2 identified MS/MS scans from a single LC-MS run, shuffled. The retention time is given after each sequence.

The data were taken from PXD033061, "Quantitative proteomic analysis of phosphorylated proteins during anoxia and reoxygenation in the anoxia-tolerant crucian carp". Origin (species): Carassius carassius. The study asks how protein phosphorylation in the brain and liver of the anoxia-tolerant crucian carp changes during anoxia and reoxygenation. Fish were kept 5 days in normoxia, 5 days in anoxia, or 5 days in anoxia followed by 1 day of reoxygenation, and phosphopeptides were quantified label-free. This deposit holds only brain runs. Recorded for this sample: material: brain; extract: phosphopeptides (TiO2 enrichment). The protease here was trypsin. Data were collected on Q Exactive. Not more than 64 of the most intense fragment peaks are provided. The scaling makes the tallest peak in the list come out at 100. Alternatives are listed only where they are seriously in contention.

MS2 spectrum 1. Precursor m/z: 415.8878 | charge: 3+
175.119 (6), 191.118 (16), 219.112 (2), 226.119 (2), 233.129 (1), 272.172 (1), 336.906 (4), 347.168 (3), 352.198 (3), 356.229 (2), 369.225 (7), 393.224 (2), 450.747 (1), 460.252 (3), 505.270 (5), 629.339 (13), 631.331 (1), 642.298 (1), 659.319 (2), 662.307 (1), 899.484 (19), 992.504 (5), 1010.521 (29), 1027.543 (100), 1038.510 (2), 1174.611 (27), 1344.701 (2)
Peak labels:
y1	175.12
a2	191.12
b2	219.11
y2	272.17
b3	347.17
y3-NH3	352.20
y3	369.23
y6++	393.22
y5	629.34
y7	899.48
y8-NH3	1010.52
y8	1027.54
y9	1174.61
Candidate sequences:
  AFQNRPYPPR | 99%
Recorded at 18.8 min

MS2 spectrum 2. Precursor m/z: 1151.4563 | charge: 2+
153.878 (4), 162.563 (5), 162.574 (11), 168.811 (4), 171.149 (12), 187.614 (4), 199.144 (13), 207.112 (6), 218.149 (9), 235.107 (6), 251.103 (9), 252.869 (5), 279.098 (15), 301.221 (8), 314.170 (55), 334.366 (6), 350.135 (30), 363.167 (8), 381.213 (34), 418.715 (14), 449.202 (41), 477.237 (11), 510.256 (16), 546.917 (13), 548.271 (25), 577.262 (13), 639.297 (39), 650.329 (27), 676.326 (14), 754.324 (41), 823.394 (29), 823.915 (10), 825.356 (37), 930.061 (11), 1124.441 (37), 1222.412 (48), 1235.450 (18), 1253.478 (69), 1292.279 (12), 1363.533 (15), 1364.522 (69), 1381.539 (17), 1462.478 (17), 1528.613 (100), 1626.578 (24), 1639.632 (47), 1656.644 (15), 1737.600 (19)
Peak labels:
a2	171.15
b2	199.14
internal-YA-CO	207.11
y2	218.15
internal-YA	235.11
internal-DY-CO	251.10
internal-DY	279.10
b3	314.17
internal-DYA	350.14
internal-YAQ	363.17
y3	381.21
internal-VDYA	449.20
b4	477.24
y4	510.26
b5	548.27
y5	639.30
b6	676.33
y6	754.32
b7	823.39
y7	825.36
y10-H3PO4	1124.44
y10	1222.41
y11-H3PO4	1253.48
y12-H3PO4	1381.54
y12-NH3	1462.48
y13-H3PO4	1528.61
y13	1626.58
y14-NH3	1737.60
Candidate sequences:
  VVDYAQFQES[Phospho]DDADEEYAK | 99%
Recorded at 91.5 min